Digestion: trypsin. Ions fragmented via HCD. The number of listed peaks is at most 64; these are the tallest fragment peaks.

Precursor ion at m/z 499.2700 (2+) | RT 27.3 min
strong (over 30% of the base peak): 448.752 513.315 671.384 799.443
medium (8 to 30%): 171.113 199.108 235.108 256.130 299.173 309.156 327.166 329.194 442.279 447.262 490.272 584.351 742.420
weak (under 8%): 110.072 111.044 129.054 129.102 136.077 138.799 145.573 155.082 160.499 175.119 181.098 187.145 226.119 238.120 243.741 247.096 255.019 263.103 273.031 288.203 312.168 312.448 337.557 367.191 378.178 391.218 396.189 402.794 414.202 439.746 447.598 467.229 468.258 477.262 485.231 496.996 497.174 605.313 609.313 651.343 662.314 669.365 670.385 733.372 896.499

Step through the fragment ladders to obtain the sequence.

At charge 2+, a precursor m/z of 499.2700 gives a neutral mass of 996.525 Da.

The y ladder begins at 19.018 (water plus a proton) and is read from the C-terminus:
y1 175.119: +156.101 = R
y3 329.194: +154.075 = possibly G + P (order not shown)
y4 442.279: +113.085 = L/I
y5 513.315: +71.036 = A
y6 584.351: +71.036 = A
y7 671.384: +87.033 = S
y8 742.420: +71.036 = A
y9 799.443: +57.023 = G
y10 896.499: +97.056 = P
From the final y ion to the full peptide (MH+): 101.03 = T

b series, read from the N-terminus, starting from a proton (1.007):
b2 199.108: +198.101 = possibly P + T (order not shown)
b3 256.130: +57.022 = G
b4 327.166: +71.036 = A
b5 414.202: +87.036 = S
b6 485.231: +71.029 = A

The steps fix TPGASAAL(154.075 Da)R, where a mass stands for residues that they leave open. I and L are not distinguished.

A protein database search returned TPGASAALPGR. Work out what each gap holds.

- PG: calculated 154.074, observed 154.075
Its calculated mass is 996.535 Da, and the precursor gives 996.525.

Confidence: strong, 90%
Explained peaks: 175.119 y1 | 329.194 y3 | 442.279 y4 | 513.315 y5 | 584.351 y6 | 671.384 y7 | 742.420 y8 | 799.443 y9 | 896.499 y10 | 448.752 y10^2 | 199.108 b2 | 256.130 b3 | 327.166 b4 | 414.202 b5 | 485.231 b6 | 312.168 y3-NH3 | 391.218 y9-H2O^2 | 439.746 y10-H2O^2 | 181.098 b2-H2O | 238.120 b3-H2O | 309.156 b4-H2O | 396.189 b5-H2O | 467.229 b6-H2O | 651.343 b8-H2O | 171.113 a2 | 299.173 a4 | 490.272 prec-H2O^2 | 155.082 int PG | 226.119 int PGA